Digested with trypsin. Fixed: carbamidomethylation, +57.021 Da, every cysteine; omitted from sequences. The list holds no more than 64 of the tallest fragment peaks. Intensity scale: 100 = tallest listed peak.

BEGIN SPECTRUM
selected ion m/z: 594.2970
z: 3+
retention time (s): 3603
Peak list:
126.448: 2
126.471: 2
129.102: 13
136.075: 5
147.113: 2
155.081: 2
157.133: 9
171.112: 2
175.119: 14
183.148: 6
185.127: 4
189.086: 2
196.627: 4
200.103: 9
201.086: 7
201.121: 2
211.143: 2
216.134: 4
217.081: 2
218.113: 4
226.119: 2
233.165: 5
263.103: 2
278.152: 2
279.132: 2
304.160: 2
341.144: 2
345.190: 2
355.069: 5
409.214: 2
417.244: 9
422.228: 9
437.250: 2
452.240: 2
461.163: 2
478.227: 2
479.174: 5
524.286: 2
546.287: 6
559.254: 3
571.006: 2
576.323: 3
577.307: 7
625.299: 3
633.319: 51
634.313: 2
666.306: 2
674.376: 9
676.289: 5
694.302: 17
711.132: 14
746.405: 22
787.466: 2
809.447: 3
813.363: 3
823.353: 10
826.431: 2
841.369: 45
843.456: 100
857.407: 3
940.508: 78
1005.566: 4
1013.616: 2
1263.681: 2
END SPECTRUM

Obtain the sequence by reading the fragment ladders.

Neutral mass 1779.869 Da (precursor m/z 594.2970, 3+).

y ions: C-terminus first, starting mass water plus a proton (19.018):
y1 175.119: +156.101 = R
y2 304.160: +129.041 = E
y3 417.244: +113.084 = L/I
y4 546.287: +129.043 = E
y5 633.319: +87.032 = S
y6 746.405: +113.086 = L/I
y7 843.456: +97.051 = P
y8 940.508: +97.052 = P
Delta mass, final y ion to intact peptide (MH+): 840.37 = residues left unassigned

b ladder, starting at 1.007 for a proton, read from the N-terminus:
b2 216.134: +215.127 = a gap that may be K + S (this step gives no order)
b4 478.227: +262.093 = a gap that may be D + F, or M + M (this step gives no order)
b6 694.302: +216.075 = a gap that may be D + T, or E + S (this step gives no order)
b7 841.369: +147.067 = F

What the steps support is {215.127}{262.093}{216.075}FPPLSELER; they leave the rest open. Leu and Ile weigh the same, so both are written L.

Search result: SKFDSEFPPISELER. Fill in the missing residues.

SK accounts for the 215.127 gap (calc. 215.127).
FD accounts for the 262.093 gap (calc. 262.095).
SE accounts for the 216.075 gap (calc. 216.075).
Total: 1779.868 Da calculated, 1779.869 Da from the precursor.

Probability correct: 98%
Fragment ions: 175.119 is y1 +R, 304.160 is y2 +E, 417.244 is y3 +L, 546.287 is y4 +E, 633.319 is y5 +S, 746.405 is y6 +I, 843.456 is y7 +P, 422.228 is y7++, 940.508 is y8 +P, 216.134 is b2 +SK, 478.227 is b4 +FD, 694.302 is b6 +SE, 841.369 is b7 +F, 826.431 is y7-NH3, 345.190 is b3-H2O, 676.289 is b6-H2O, 823.353 is b7-H2O, 666.306 is a6, 183.148 is int(PI-CO), 189.086 is int(SE-CO), 201.121 is int(IS), 211.143 is int(PI), 217.081 is int(SE), 263.103 is int(FD), 479.174 is int(FDSE)